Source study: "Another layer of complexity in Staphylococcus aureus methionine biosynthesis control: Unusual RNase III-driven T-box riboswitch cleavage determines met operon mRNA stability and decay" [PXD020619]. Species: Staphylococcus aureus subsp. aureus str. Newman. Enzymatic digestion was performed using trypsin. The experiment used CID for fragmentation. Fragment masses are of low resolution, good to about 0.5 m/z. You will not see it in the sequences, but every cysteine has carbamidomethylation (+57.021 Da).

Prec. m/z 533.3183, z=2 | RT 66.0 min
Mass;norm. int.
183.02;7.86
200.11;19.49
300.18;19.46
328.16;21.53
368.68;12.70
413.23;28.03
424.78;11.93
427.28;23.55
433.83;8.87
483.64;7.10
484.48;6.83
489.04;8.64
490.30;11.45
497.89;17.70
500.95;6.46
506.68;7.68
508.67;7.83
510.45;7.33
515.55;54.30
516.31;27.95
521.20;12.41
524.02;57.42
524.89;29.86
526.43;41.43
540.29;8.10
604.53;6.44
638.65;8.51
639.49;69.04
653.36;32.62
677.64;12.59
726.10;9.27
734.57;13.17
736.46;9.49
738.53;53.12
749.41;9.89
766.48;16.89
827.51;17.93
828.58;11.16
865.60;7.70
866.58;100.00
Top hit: AQQVLLIDR[Label:13C(6)15N(4)] (confidence 99%)
Mods: a heavy SILAC label on R9
Chemical formula: C40[13C]6H82N10[15N]4O14
Calculated monoisotopic mass: 1064.6218 Da
Precursor error: +0.3 ppm
Bonds covered: 7 of 8
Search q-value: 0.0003
Source protein: SpoU rRNA Methylase family protein (NWMN_1048, A0A0H3KFV4)
Taxon: Staphylococcus aureus
Matched peaks: 866.58 -> y7 | 639.49 -> y5 | 524.02 -> p-H2O 2+ | 738.53 -> y6 | 526.43 -> y4 | 653.36 -> b6 | 413.23 -> y3 | 427.28 -> b4 | 328.16 -> b3 | 200.11 -> b2 | 300.18 -> y2 or a3 | 497.89 -> y8 2+ | 766.48 -> b7 | 749.41 -> b7-NH3 | 433.83 -> y7 2+ | 540.29 -> b5 | 183.02 -> b2-NH3